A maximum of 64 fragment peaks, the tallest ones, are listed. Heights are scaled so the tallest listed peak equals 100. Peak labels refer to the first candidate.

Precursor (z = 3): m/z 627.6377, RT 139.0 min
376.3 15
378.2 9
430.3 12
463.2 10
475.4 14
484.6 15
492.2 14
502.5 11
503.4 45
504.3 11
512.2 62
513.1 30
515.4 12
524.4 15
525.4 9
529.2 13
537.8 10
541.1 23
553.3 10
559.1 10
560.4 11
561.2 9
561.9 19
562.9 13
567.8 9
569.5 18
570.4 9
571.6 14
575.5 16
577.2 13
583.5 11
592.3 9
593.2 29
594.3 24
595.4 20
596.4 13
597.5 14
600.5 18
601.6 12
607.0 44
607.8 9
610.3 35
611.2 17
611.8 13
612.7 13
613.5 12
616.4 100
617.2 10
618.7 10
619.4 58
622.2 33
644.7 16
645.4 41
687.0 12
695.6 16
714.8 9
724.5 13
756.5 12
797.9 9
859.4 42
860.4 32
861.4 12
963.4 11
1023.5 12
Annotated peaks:
- y4, 492.2
- y5 +T, 593.2
- y6 +M, 724.5
- y8^2+ +SN, 463.2
- y9^2+ +P, 512.2
- y10^2+ +D, 569.5
- b3 +(+229.16)-QEE, 616.4
- b5 +QD, 859.4
- b9^2+, 644.7
- b10^2+ +T, 695.6
- b3 13C, 617.2
Peptide matches:
1) (+229.16)-QEEQDPSNMTGFLR (very high, 99%)
Molecular formula: C76[13C]4H126N21[15N]O28S
Monoisotopic mass: 1879.8937 Da
Precursor mass error: -1.3 ppm
Explained intensity: 27%
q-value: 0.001
Protein: Solute carrier organic anion transporter family member 1B2 (Slco1b2, Q9QZX8)
Species: Rattus norvegicus
Precursor neutral mass: 1879.891 Da
Residues whose order the peaks leave open: Q1-E3, S7-N8, G11-R14

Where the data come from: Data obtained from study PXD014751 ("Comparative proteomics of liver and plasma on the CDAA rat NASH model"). The sample is from Rattus norvegicus. Sample conditions: strain: Han Wistar (RjHan:WI); time: 12 weeks on diet; diet: CDAA and CSAA animals mixed in one TMT plex. The digestion used trypsin. The peptide ions were fragmented by CID; the mass spectrometer was Orbitrap Fusion Lumos. Expect fragment mass errors of up to 0.5 m/z.